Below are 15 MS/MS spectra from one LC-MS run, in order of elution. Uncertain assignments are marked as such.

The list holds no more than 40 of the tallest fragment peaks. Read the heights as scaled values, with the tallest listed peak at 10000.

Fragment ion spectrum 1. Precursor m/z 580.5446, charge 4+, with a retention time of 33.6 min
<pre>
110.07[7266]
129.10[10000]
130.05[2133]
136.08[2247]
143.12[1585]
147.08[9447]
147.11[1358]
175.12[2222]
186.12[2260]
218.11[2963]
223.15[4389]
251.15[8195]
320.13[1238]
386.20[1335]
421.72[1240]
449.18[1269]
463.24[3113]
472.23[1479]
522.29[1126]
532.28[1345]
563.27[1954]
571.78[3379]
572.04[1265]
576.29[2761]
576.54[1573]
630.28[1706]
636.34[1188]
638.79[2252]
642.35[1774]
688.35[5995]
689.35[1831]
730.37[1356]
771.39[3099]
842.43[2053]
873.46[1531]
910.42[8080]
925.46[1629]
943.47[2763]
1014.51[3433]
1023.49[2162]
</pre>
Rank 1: KESKEEETSIDVAGKPN[+0.9840]EVTK
ID confidence: 80%
Alternatives: -
Measured neutral mass: 2318.149 Da
Assignments: 147.11 -> y1 +K | 688.35 -> y6 | 873.46 -> y8 +GK | 522.29 -> y10^2 +VA | 636.34 -> y12^2 +ID | 638.79 -> b11^2 | 129.10 -> y1-18 | 630.28 -> b11-17^2 | 576.29 -> precursor-17^4 | 576.54 -> precursor-17^4+i

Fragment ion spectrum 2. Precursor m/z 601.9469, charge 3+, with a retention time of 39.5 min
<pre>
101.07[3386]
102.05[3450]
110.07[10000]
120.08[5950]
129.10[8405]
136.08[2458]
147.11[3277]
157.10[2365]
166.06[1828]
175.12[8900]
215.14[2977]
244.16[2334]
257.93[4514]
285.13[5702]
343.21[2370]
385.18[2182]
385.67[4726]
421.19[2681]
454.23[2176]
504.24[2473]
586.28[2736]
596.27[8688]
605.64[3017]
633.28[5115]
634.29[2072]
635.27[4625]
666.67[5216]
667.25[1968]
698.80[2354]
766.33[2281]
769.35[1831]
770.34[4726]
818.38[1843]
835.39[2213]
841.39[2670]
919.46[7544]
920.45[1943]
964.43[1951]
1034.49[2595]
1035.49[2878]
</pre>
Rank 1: RFDSELSQAHEEAQ[+0.9840]R
ID confidence: 95%
Alternatives: -
Molecular formula: C74H114N24O29; Protein's organism: Homo sapiens; Measured neutral mass: 1802.819 Da
Assignments: 175.12 -> y1 +R | 504.24 -> y4 +EAQ[+0.9840] | 633.28 -> y5 +E | 770.34 -> y6 +H | 385.67 -> y6^2 | 841.39 -> y7 +A | 421.19 -> y7^2 | 635.27 -> b5 | 835.39 -> b7 +LS | 1034.49 -> b9 +QA | 586.28 -> b10^2 +H | 818.38 -> b7-17 | 596.27 -> precursor-17^3 | 101.07 -> immonium Q | 102.05 -> immonium E | 110.07 -> immonium H | 120.08 -> immonium F | 1035.49 -> b9+i

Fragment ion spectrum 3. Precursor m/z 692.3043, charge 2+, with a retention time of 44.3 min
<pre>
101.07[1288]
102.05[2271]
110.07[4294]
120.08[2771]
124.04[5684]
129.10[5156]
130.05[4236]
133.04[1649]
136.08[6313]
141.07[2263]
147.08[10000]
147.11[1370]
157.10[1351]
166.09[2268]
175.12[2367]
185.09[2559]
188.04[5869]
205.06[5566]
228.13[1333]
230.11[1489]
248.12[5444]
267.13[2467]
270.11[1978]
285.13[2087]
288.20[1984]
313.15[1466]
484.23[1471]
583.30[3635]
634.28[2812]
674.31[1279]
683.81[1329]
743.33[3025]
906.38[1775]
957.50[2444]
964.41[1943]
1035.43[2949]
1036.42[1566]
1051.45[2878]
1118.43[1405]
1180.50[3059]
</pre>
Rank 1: HFAGAVC[+57.0215]YETTQ
ID confidence: 99%
Alternatives: -
Molecular formula: C60H86N16O20S; Protein's organism: Homo sapiens; Measured neutral mass: 1382.594 Da
Assignments: 147.08 -> y1 +Q | 248.12 -> y2 +T | 285.13 -> b2 +HF | 484.23 -> b5 +AGA | 583.30 -> b6 +V | 743.33 -> b7 +C[+57.0215] | 906.38 -> b8 +Y | 1035.43 -> b9 +E | 130.05 -> y1-17 | 230.11 -> y2-18 | 228.13 -> internal GAV | 101.07 -> immonium Q | 102.05 -> immonium E | 110.07 -> immonium H | 120.08 -> immonium F | 133.04 -> immonium C(cam) | 136.08 -> immonium Y

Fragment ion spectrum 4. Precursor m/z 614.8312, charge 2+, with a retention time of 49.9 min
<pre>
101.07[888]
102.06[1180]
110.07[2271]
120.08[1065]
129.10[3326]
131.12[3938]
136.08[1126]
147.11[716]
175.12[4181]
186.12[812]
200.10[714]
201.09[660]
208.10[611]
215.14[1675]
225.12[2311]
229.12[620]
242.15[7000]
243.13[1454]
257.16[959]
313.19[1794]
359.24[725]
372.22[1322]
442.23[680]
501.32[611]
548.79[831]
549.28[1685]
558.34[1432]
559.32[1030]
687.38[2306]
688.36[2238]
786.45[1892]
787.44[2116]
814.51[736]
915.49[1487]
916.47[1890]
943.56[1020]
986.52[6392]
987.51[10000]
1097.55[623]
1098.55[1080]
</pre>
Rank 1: IQAEVEAQ[+0.9840]LAR
ID confidence: 80%
Alternatives: IQAEVEAQLAR with an M+1 precursor (confidence 10%)
The extra dalton could be deamidation or an isotope peak.
Protein's organism: Homo sapiens; Measured neutral mass: 1227.648 Da
Assignments for the leading candidate: 175.12 -> y1 +R | 359.24 -> y3 +LA | 559.32 -> y5 +AQ[+0.9840] | 688.36 -> y6 +E | 787.44 -> y7 +V | 916.47 -> y8 +E | 987.51 -> y9 +A | 242.15 -> b2 +IQ | 313.19 -> b3 +A | 442.23 -> b4 +E | 1097.55 -> y10-18 | 1098.55 -> y10-17 | 549.28 -> y10-18^2 | 225.12 -> b2-17 | 200.10 -> internal QA | 201.09 -> internal AE | 215.14 -> internal Q[+0.9840]L-28 | 243.13 -> internal Q[+0.9840]L | 101.07 -> immonium Q | 102.06 -> immonium E

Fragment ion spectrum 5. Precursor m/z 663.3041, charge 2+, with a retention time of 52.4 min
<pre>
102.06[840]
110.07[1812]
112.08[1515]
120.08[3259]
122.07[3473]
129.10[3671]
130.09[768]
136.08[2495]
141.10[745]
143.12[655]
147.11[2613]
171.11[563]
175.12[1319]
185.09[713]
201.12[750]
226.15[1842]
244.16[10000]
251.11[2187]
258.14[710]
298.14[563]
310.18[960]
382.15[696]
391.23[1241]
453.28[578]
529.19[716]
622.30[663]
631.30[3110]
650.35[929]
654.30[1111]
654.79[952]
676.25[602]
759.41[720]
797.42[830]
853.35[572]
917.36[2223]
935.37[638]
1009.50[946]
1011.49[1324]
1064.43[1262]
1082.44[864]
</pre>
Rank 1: [+27.9949]-HTMMFSATFPK
ID confidence: 60%
Alternatives: HT[+27.9949]MMFSATFPK (confidence 5%)
Localization is not certain.
Measured neutral mass: 1324.594 Da
Assignments for the leading candidate: 147.11 -> y1 +K | 244.16 -> y2 +P | 391.23 -> y3 +F | 650.35 -> y6 +SAT | 797.42 -> y7 +F | 529.19 -> b4 | 676.25 -> b5 +F | 382.15 -> b6^2 +S | 935.37 -> b8 +AT | 1082.44 -> b9 +F | 129.10 -> y1-18 | 130.09 -> y1-17 | 226.15 -> y2-18 | 917.36 -> b8-18 | 1064.43 -> b9-18 | 654.30 -> precursor-18^2 | 654.79 -> precursor-17^2 | 110.07 -> immonium H | 120.08 -> immonium F

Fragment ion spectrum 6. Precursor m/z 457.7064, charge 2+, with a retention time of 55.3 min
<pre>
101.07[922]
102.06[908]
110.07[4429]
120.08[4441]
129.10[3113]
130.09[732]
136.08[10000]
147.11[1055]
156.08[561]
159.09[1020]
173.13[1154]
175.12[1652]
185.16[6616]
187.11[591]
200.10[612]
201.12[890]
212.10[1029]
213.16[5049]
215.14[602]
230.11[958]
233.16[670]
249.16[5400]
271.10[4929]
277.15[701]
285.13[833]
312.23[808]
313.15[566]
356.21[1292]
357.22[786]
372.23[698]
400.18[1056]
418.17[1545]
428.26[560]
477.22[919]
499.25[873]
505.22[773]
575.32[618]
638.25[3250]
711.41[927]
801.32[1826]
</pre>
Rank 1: LYGYFHD
ID confidence: 90%
Alternatives: -
Molecular formula: C45H55N9O12; Protein's organism: Homo sapiens; Measured neutral mass: 913.398 Da
Assignments: 271.10 -> y2 +HD | 418.17 -> y3 +F | 638.25 -> y5 +GY | 801.32 -> y6 +Y | 277.15 -> b2 +LY | 249.16 -> a2 | 285.13 -> internal FH | 505.22 -> internal GYFH | 110.07 -> immonium H | 120.08 -> immonium F | 136.08 -> immonium Y

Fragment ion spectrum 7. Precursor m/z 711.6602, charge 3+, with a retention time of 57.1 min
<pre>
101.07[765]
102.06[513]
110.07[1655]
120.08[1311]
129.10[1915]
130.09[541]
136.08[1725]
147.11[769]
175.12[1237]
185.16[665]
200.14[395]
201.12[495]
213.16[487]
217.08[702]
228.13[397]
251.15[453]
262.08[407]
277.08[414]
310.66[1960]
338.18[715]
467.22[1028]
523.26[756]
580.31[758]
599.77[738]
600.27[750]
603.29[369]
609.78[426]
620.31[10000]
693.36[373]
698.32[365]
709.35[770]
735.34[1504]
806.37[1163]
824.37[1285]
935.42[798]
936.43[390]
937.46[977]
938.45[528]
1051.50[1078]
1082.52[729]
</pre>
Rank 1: SELHIEN[+0.9840]LNM[+15.9949]EADPGQYR
ID confidence: 99%
Alternatives: -
Molecular formula: C89H137N25O34S; Protein's organism: Homo sapiens; Measured neutral mass: 2131.959 Da
Assignments: 175.12 -> y1 +R | 338.18 -> y2 +Y | 523.26 -> y4 +GQ | 620.31 -> y5 +P | 310.66 -> y5^2 | 735.34 -> y6 +D | 806.37 -> y7 +A | 935.42 -> y8 +E | 217.08 -> b2 +SE | 467.22 -> b4 +LH | 580.31 -> b5 +I | 709.35 -> b6 +E | 824.37 -> b7 +N[+0.9840] | 937.46 -> b8 +L | 1051.50 -> b9 +N | 599.77 -> b10^2 +M[+15.9949] | 603.29 -> y5-17 | 200.14 -> internal LN-28 | 228.13 -> internal LN | 251.15 -> internal LH | 262.08 -> internal NM[+15.9949] | 277.08 -> internal M[+15.9949]E | 101.07 -> immonium Q | 102.06 -> immonium E | 110.07 -> immonium H | 136.08 -> immonium Y | 600.27 -> b10^2+i

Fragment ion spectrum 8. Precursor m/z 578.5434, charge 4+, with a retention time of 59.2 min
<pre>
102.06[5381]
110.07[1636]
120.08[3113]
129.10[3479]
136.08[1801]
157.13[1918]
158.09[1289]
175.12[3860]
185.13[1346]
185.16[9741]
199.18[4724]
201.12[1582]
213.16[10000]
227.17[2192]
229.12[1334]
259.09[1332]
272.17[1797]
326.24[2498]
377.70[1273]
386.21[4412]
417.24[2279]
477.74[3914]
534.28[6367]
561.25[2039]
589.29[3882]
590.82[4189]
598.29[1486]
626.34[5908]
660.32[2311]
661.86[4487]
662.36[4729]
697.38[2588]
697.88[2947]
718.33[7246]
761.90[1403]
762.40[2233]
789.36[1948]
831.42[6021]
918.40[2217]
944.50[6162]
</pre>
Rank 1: KSESEVEEAAAIIAQ[+0.9840]RPDNPR
ID confidence: 98%
Alternatives: -
Molecular formula: C96H159N29O37; Protein's organism: Homo sapiens; Measured neutral mass: 2310.144 Da
Assignments: 175.12 -> y1 +R | 272.17 -> y2 +P | 386.21 -> y3 +N | 598.29 -> y5 +PD | 377.70 -> y6^2 +R | 477.74 -> y8^2 +AQ[+0.9840] | 534.28 -> y9^2 +I | 590.82 -> y10^2 +I | 626.34 -> y11^2 +A | 661.86 -> y12^2 +A | 697.38 -> y13^2 +A | 761.90 -> y14^2 +E | 561.25 -> b5 | 660.32 -> b6 +V | 789.36 -> b7 +E | 918.40 -> b8 +E | 158.09 -> y1-17 | 102.06 -> immonium E | 662.36 -> y12^2+i | 697.88 -> y13^2+i | 762.40 -> y14^2+i

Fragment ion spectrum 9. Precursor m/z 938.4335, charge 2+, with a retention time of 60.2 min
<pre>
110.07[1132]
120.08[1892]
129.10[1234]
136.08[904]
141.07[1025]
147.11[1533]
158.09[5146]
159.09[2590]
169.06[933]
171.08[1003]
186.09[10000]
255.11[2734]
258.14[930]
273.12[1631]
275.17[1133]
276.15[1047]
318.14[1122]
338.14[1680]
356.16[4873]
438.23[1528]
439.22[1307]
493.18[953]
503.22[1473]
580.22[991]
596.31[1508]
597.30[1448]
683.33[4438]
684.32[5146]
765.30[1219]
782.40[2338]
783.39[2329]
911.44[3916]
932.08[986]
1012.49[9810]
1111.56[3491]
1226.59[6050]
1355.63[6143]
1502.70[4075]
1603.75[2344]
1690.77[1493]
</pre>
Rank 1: NASTFEDVTQ[+0.9840]VSSAYQK
ID confidence: 90%
Alternatives: NASTFEDVTQVSSAYQ[+0.9840]K (confidence 10%)
Localization is not certain.
Molecular formula: C80H122N20O32; Protein's organism: Homo sapiens; Measured neutral mass: 1874.852 Da
Assignments for the leading candidate: 147.11 -> y1 +K | 275.17 -> y2 +Q | 438.23 -> y3 +Y | 596.31 -> y5 +SA | 683.33 -> y6 +S | 782.40 -> y7 +V | 911.44 -> y8 +Q[+0.9840] | 1012.49 -> y9 +T | 1111.56 -> y10 +V | 1226.59 -> y11 +D | 1355.63 -> y12 +E | 1502.70 -> y13 +F | 1603.75 -> y14 +T | 1690.77 -> y15 +S | 186.09 -> b2 +NA | 273.12 -> b3 +S | 765.30 -> b7 | 129.10 -> y1-18 | 258.14 -> y2-17 | 169.06 -> b2-17 | 255.11 -> b3-18 | 356.16 -> b4-18 | 503.22 -> b5-18 | 158.09 -> a2 | 120.08 -> immonium F | 136.08 -> immonium Y

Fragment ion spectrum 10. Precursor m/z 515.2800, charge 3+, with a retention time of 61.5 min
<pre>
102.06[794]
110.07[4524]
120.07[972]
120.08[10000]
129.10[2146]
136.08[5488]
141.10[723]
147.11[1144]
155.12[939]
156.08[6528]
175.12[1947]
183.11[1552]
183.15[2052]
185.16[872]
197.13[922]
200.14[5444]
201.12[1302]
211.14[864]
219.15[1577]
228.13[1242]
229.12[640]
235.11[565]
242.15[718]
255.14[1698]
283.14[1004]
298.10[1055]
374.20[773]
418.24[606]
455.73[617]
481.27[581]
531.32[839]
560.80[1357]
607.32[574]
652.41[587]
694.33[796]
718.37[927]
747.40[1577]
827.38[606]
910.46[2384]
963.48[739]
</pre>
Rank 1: NLVEQHIQDIVVH
ID confidence: 40%
Alternatives: -
Measured neutral mass: 1542.818 Da
Assignments: 156.08 -> y1 +H | 255.14 -> y2 +V | 228.13 -> b2 +NL | 200.14 -> a2 | 102.06 -> immonium E | 110.07 -> immonium H

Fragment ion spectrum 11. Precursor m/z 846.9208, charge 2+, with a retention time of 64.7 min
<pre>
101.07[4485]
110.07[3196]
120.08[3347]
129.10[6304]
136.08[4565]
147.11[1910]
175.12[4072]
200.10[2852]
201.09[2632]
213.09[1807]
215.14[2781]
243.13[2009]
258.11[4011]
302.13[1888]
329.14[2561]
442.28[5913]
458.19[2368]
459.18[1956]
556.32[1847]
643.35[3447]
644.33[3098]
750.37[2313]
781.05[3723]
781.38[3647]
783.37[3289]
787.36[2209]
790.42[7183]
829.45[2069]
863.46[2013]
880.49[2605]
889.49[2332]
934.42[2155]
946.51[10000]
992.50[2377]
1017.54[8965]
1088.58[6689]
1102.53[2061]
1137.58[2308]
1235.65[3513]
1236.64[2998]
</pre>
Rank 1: AQ[+0.9840]QEFAAGVFSNPAVR
ID confidence: 80%
Alternatives: AQQ[+0.9840]EFAAGVFSNPAVR (confidence 15%)
Localization is not certain.
Protein's organism: Homo sapiens; Measured neutral mass: 1691.827 Da
Assignments for the leading candidate: 175.12 -> y1 +R | 442.28 -> y4 +PAV | 556.32 -> y5 +N | 643.35 -> y6 +S | 790.42 -> y7 +F | 889.49 -> y8 +V | 946.51 -> y9 +G | 1017.54 -> y10 +A | 1088.58 -> y11 +A | 1235.65 -> y12 +F | 201.09 -> b2 +AQ[+0.9840] | 329.14 -> b3 +Q | 458.19 -> b4 +E | 200.10 -> internal AAG | 258.11 -> internal Q[+0.9840]Q | 101.07 -> immonium Q | 120.08 -> immonium F

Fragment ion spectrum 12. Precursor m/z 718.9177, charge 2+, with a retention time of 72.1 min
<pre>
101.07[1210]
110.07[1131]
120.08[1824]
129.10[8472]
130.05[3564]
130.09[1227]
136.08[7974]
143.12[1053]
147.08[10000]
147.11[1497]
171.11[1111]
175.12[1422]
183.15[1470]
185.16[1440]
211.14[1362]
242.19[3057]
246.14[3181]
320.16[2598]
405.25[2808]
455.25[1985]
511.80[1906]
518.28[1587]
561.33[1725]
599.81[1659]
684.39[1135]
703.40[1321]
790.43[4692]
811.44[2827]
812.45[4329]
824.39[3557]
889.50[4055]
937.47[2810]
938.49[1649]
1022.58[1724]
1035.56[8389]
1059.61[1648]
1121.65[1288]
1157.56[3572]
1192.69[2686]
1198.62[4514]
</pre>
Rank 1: LHVGYLQPLVAVQ
ID confidence: 40%
Alternatives: -
Measured neutral mass: 1435.821 Da
Assignments: 147.08 -> y1 +Q | 246.14 -> y2 +V | 811.44 -> b7 | 130.05 -> y1-17 | 320.16 -> internal VGY | 101.07 -> immonium Q | 110.07 -> immonium H | 136.08 -> immonium Y

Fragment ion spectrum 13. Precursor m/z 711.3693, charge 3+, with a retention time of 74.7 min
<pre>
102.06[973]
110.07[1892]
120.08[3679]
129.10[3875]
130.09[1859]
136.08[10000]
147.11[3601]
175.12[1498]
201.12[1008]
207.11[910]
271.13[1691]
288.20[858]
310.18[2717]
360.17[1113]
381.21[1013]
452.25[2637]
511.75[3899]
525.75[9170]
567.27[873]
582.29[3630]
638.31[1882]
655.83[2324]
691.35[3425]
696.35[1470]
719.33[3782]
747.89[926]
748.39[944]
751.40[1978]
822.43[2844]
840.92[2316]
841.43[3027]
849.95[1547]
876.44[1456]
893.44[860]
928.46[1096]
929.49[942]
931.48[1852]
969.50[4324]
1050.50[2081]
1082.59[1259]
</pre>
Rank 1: [+27.9949]-ELYERPPHLFAIADAAYK
ID confidence: 85%
Alternatives: -
Molecular formula: C100H146N24O28; Protein's organism: Homo sapiens; Measured neutral mass: 2131.086 Da
Assignments: 147.11 -> y1 +K | 310.18 -> y2 +Y | 381.21 -> y3 +A | 452.25 -> y4 +A | 567.27 -> y5 +D | 638.31 -> y6 +A | 751.40 -> y7 +I | 822.43 -> y8 +A | 969.50 -> y9 +F | 1082.59 -> y10 +L | 849.95 -> y15^2 | 931.48 -> y16^2 +Y | 271.13 -> b2 +[+27.9949]-EL | 719.33 -> b5 +YER | 360.17 -> b5^2 | 1050.50 -> b8 +PPH | 525.75 -> b8^2 | 582.29 -> b9^2 +L | 655.83 -> b10^2 +F | 691.35 -> b11^2 +A | 747.89 -> b12^2 +I | 840.92 -> b14^2 +AD | 876.44 -> b15^2 +A | 129.10 -> y1-18 | 130.09 -> y1-17 | 102.06 -> immonium E | 110.07 -> immonium H | 120.08 -> immonium F | 136.08 -> immonium Y | 748.39 -> b12^2+i | 841.43 -> b14^2+i

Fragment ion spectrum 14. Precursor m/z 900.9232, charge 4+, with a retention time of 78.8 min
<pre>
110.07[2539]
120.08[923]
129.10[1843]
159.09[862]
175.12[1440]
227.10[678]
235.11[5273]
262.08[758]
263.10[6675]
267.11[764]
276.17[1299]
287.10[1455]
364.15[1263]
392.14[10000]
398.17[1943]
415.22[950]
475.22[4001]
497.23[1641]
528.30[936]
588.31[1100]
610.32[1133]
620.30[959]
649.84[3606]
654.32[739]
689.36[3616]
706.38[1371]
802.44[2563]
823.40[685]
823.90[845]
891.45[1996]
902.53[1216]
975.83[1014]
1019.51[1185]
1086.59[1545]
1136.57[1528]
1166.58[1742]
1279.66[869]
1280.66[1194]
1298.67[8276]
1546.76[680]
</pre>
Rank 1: N[+0.9840]GNM[+15.9949]NEPAENNKPELTWVHEIFQGTLTNETR
ID confidence: 65%
Alternatives: NGN[+0.9840]M[+15.9949]NEPAENNKPELTWVHEIFQGTLTNETR (confidence 10%)
Localization is not certain.
Measured neutral mass: 3599.664 Da
Assignments for the leading candidate: 175.12 -> y1 +R | 276.17 -> y2 +T | 620.30 -> y5 +TNE | 891.45 -> y8 +GTL | 1019.51 -> y9 +Q | 1166.58 -> y10 +F | 1279.66 -> y11 +I | 287.10 -> b3 +N[+0.9840]GN | 110.07 -> immonium H | 120.08 -> immonium F | 159.09 -> immonium W | 1280.66 -> y11+i

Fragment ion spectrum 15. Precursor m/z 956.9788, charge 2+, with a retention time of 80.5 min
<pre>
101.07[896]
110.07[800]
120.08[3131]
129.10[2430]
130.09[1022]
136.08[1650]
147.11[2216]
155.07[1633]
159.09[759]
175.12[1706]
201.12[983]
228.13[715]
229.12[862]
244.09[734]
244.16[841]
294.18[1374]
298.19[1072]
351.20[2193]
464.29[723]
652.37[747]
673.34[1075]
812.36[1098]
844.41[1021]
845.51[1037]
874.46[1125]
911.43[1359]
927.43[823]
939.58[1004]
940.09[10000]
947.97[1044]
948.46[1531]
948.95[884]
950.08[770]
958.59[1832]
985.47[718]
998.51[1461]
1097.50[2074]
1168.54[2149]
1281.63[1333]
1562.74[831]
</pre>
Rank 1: [+27.9949]-IRPGEFEQFESTIGFK
ID confidence: 35%
Alternatives: -
Measured neutral mass: 1911.943 Da
Assignments: 147.11 -> y1 +K | 294.18 -> y2 +F | 351.20 -> y3 +G | 464.29 -> y4 +I | 652.37 -> y6 +ST | 298.19 -> b2 +[+27.9949]-IR | 985.47 -> b8 | 1562.74 -> b13 | 129.10 -> y1-18 | 130.09 -> y1-17 | 1168.54 -> y10-17 | 947.97 -> precursor-18^2 | 948.46 -> precursor-17^2 | 101.07 -> immonium Q | 120.08 -> immonium F

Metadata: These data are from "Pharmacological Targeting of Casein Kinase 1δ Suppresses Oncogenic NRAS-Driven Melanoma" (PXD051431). In terms of species, the sample is from Homo sapiens. The study asks how oncogenic NRAS Q61 mutants are stabilised in melanoma and identifies CK1δ and the deubiquitinase USP46 as regulators. Tandem affinity purification coupled to mass spectrometry was used to find interactors of FLAG-S-tagged NRAS Q61R and USP46, compared with an empty vector control, in melanoma cells. The protease here was trypsin. Instrument = Q Exactive; fragmentation = HCD.